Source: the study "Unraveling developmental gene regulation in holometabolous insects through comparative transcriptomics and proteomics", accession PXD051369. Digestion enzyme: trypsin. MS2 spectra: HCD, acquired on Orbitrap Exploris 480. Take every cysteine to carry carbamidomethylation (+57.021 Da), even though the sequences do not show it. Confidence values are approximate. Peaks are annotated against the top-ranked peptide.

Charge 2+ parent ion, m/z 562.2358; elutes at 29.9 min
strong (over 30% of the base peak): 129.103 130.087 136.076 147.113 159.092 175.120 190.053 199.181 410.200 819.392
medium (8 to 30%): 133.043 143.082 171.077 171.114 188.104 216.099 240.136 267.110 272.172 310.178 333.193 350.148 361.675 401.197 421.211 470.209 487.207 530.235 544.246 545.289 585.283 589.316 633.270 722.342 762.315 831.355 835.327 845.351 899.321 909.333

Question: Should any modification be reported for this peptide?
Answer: Yes, the peptide has acetylation on the N-terminus and oxidation on M1.

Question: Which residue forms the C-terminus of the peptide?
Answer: Lysine, i.e. K.

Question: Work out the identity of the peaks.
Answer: y1 = 147.11; y2 = 333.19; y4 = 585.28; y5 = 722.34; y5++ = 361.68; y6 = 819.39; y6++ = 410.20; b1 = 190.05; y1-H2O = 129.10; y1-NH3 = 130.09; y6-H2O++ = 401.20; precursor-CH4SO++ = 530.24; int. DPH = 350.15; int. PHDH = 487.21; W immonium = 159.09

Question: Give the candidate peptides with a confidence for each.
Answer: (ac)-M(ox)DPHDHWK
How sure: near certain, 99%

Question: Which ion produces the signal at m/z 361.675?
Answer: At m/z 361.675: y5++, corresponding to the last 5 residues (HDHWK), charge 2+.

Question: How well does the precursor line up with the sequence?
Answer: The mass error is +1.6 ppm, as the calculated m/z is 562.2349.

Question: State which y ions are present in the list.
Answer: y1, y2, y4, y5 and y6.